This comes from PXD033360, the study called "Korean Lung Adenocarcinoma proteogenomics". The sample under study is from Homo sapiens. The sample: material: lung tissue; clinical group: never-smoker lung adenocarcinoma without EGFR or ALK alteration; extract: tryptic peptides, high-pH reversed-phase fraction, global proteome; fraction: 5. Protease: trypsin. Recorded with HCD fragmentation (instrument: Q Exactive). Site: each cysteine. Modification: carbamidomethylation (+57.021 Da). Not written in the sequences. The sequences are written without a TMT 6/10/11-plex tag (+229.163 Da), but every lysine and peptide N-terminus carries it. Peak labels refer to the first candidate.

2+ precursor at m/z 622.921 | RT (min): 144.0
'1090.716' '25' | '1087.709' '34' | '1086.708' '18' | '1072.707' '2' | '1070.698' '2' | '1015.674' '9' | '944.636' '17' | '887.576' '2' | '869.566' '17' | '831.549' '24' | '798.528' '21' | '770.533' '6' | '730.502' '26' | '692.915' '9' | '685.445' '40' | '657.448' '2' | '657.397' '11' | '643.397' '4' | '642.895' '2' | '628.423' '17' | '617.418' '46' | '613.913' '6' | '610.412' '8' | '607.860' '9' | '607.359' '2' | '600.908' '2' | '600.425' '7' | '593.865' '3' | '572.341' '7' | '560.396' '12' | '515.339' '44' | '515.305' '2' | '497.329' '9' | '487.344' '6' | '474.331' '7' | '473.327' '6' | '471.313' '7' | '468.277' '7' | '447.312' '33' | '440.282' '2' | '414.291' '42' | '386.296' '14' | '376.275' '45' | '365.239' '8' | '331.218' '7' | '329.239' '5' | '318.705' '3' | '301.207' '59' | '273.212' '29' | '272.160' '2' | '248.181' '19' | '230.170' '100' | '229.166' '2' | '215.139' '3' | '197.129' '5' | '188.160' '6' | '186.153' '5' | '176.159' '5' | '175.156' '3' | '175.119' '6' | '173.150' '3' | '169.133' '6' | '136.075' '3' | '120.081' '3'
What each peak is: 376.275 = y1 +K, 447.312 = y2 +A, 560.396 = y3 +L, 617.418 = y4 +G, 730.502 = y5 +L, 831.549 = y6 +T, 944.636 = y7 +L, 301.207 = b1 +A, 414.291 = b2 +L, 515.339 = b3 +T, 628.423 = b4 +L, 685.445 = b5 +G, 798.528 = b6 +L, 869.566 = b7 +A, 497.329 = b3-H2O, 610.412 = b4-H2O, 273.212 = a1, 386.296 = a2, 487.344 = a3, 600.425 = a4, 657.448 = a5, 770.533 = a6, 613.913 = precursor-H2O^2, 197.129 = LT-H2O internal, 215.139 = LT internal, 272.160 = TLG internal, 230.170 = intact tag
Hits:
1. ALTLGLAK: 0.99
Monoisotopic mass: 1243.8270 Da | Explained intensity: 71% | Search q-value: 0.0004 | Protein: Protein PAXX (PAXX, Q9BUH6) | Protein positions: 123-130 | Precursor neutral mass: 1243.827 Da | Residues the ladder does not order: none